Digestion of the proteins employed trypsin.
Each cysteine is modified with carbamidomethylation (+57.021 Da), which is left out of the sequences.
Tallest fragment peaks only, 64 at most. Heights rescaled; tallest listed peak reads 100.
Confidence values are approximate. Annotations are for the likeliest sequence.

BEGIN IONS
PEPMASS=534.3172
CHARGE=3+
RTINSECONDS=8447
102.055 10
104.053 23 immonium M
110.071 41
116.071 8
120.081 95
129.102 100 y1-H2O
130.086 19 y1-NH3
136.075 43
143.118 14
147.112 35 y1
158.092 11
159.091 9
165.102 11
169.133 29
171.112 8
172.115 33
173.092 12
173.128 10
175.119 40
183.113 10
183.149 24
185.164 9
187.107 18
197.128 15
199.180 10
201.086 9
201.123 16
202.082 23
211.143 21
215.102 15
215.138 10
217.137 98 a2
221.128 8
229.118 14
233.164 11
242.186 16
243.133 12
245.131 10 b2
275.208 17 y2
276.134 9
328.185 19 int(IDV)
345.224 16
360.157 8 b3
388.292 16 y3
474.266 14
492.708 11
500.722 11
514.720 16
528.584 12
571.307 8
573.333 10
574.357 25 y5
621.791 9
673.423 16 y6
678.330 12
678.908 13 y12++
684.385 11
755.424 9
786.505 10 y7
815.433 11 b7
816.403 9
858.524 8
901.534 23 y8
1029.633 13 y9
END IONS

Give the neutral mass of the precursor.
It is 1599.930 Da, since (m/z − 1.00728) × 3 gives that value.

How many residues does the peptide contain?
14 residues.

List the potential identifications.
MIDVLKDIVADIKK
ID confidence: 99%